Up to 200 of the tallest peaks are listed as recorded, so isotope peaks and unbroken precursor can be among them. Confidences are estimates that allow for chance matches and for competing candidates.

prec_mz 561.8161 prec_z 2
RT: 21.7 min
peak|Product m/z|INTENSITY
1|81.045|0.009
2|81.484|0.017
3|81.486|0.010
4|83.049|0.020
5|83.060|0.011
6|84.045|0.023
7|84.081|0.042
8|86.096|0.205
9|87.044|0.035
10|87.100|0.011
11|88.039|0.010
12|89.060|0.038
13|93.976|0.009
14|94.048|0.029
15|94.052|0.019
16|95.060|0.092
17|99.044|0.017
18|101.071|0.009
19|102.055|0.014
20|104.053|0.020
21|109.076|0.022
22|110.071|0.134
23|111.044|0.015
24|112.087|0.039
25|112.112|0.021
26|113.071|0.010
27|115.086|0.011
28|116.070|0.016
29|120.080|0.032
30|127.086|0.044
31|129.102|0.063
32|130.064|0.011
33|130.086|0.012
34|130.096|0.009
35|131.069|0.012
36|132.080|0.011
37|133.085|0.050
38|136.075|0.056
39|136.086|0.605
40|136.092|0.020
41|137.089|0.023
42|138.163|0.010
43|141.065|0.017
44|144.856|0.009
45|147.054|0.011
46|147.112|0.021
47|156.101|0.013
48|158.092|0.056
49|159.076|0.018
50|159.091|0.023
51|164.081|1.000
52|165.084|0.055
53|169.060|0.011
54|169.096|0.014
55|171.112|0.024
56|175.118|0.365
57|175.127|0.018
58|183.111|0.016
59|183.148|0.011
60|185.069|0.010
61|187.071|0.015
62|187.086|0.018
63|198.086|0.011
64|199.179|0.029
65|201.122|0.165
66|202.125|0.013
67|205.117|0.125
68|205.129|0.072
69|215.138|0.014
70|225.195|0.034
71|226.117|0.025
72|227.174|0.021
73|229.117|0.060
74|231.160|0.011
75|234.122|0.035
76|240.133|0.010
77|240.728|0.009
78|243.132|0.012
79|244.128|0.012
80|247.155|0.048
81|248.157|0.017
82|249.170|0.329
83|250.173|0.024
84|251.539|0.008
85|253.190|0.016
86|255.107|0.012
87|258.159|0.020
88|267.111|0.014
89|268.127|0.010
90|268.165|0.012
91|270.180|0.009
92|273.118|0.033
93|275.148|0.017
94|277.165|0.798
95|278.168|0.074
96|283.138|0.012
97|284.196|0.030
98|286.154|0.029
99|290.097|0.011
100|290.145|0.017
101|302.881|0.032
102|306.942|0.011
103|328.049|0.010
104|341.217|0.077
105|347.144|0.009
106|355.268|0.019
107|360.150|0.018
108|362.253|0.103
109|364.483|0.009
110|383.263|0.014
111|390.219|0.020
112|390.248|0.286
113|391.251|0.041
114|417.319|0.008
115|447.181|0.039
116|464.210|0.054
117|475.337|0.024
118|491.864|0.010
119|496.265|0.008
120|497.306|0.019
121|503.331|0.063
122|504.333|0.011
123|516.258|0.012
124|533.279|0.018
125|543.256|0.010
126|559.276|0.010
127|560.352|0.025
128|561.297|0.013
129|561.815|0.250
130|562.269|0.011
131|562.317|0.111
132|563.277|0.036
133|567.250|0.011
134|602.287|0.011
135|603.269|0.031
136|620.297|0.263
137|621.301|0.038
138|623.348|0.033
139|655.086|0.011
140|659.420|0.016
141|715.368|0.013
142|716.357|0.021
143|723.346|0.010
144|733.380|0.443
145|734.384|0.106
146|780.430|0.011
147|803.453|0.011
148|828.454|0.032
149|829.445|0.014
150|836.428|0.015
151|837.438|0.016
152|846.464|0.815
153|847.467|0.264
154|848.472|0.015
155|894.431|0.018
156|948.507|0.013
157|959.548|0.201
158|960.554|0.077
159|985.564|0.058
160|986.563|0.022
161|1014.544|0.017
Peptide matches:
* [Delta:H(2)C(2)]-HLIIGVSSDR | fairly high, 85%
Modified residues: an acetaldehyde adduct on the N-terminus; Error: -1.5 ppm; Order not fixed by the main ion series: G5-V6
Fragment ions:
- 175.118: y(1)
- 290.145: y(2)
- 464.210: y(4)
- 620.297: y(6)
- 733.380: y(7)
- 846.464: y(8)
- 959.548: y(9)
- 164.081: b(1)
- 277.165: b(2)
- 390.248: b(3)
- 503.331: b(4)
- 659.420: b(6)
- 948.507: b(9)
- 158.092: y(1)-NH3
- 273.118: y(2)-NH3
- 360.150: y(3)-NH3
- 447.181: y(4)-NH3
- 602.287: y(6)-H2O
- 603.269: y(6)-NH3
- 715.368: y(7)-H2O
- 716.357: y(7)-NH3
- 828.454: y(8)-H2O
- 829.445: y(8)-NH3
- 136.086: a(1)
- 249.170: a(2)
- 362.253: a(3)
- 475.337: a(4)
- 561.815: parent(2+)
- 171.112: internal IG
- 199.179: internal LI-CO
- 226.117: internal GVS-H2O
- 227.174: internal LI
- 244.128: internal GVS
- 270.180: internal IGV
- 284.196: internal IIG
- 290.097: internal SSD
- 383.263: internal IIGV
- 86.096: imm(L/I)
- 88.039: imm(D)
- 110.071: imm(H)
- 112.087: imm(R-NH3)
- 87.100: imm(L/I) 13C
- 137.089: a(1) 13C
- 165.084: b(1) 13C
- 250.173: a(2) 13C
- 278.168: b(2) 13C
- 391.251: b(3) 13C
- 504.333: b(4) 13C
- 562.317: parent(2+) 13C
- 621.301: y(6) 13C
- 734.384: y(7) 13C
- 847.467: y(8) 13C
- 848.472: y(8) 13C2
- 960.554: y(9) 13C

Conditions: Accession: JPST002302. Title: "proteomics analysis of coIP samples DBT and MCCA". Sample source (organism): Mus musculus. Conditions of this sample: treatment: anti-DBT antibody pull-down. Digestion enzyme: trypsin. Acquisition: HCD on Q Exactive.